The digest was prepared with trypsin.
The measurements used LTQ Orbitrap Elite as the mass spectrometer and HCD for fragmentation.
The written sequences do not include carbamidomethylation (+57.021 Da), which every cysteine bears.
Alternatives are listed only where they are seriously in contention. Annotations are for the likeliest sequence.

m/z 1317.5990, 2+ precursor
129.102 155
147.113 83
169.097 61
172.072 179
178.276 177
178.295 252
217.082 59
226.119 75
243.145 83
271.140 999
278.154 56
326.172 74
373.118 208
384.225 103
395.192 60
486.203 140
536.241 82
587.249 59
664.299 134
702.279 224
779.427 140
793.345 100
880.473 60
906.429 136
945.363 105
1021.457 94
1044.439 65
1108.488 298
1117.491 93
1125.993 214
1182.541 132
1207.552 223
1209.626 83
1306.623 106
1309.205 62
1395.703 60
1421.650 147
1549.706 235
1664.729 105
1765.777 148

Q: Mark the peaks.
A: 129.102 = y1-H2O | 147.113 = y1 | 172.072 = b2 | 217.082 = int(TD) | 243.145 = a3 | 271.140 = b3 | 278.154 = y2 | 326.172 = int(LPD) | 373.118 = int(PDC) | 384.225 = b4 | 486.203 = int(LPDC) | 536.241 = y4 | 587.249 = int(PDCLT) | 664.299 = y5 | 702.279 = int(PDCLTD) | 793.345 = y6 | 906.429 = y7 | 1021.457 = y8 | 1108.488 = y9 | 1117.491 = y20-NH3²⁺ | 1125.993 = y20²⁺ | 1182.541 = y21²⁺ | 1207.552 = y10 | 1306.623 = y11 | 1421.650 = y12 | 1549.706 = y14 | 1664.729 = y15 | 1765.777 = y16

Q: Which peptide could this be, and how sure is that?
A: NGVLPDCLTDGADVVSDLEQEEMK
Confidence: 0.99
Could also be: none in contention

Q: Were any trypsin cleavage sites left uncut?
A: There are none.

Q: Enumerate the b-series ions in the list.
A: b2, b3 and b4.